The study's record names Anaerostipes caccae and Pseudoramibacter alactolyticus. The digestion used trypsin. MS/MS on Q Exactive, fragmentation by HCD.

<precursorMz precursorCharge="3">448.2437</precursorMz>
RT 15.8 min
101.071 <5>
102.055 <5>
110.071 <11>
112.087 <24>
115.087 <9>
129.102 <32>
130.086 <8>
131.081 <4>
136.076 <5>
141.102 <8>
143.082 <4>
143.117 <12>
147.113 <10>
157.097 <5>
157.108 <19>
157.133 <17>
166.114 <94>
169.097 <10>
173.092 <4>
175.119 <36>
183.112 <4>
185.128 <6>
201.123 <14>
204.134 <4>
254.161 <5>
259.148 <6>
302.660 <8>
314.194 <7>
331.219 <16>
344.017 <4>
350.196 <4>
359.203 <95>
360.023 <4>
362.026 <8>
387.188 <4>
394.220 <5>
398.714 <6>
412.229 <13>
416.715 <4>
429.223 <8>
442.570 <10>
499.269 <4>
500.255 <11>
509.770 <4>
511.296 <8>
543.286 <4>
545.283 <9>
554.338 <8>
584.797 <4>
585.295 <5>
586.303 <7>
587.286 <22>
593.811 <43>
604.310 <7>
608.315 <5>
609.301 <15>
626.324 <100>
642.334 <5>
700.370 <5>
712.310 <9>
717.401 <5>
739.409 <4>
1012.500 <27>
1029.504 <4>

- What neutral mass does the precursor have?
  The expression (m/z − 1.00728) × 3 evaluates to 1341.709 Da.

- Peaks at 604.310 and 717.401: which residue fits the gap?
  With a residue mass of 113.084, leucine or isoleucine (L/I) matches the gap of 113.091.

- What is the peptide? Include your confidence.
  - RPASVDISADRR | confident, 99%

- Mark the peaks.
  112.087: Imm-R-17
141.102: PA-28 internal
157.108: y1-18
166.114: y2(2+)
169.097: PA internal
175.119: y1
183.112: IS-18 internal
201.123: IS internal
254.161: b2
259.148: y4(2+)
302.660: y5(2+)
314.194: y2-17
331.219: y2
350.196: y6-18(2+)
359.203: y6(2+)
387.188: DISA internal
394.220: b4-18
412.229: b4
416.715: y7(2+)
429.223: y3-17
442.570: precursor-17(3+)
499.269: y4-18
500.255: y4-17
509.770: y9(2+)
511.296: b5
545.283: y10(2+)
584.797: b11(2+)
585.295: y11-17(2+)
586.303: y5-18
587.286: y5-17
593.811: y11(2+)
604.310: y5
608.315: b6-18
609.301: b6-17
626.324: b6
700.370: y6-17
717.401: y6
739.409: b7
1012.500: b10

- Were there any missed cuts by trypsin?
  Missed cleavage count: 1; located after R11.

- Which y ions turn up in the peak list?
  y1, y2, y4, y5, y6, y7, y9, y10 and y11.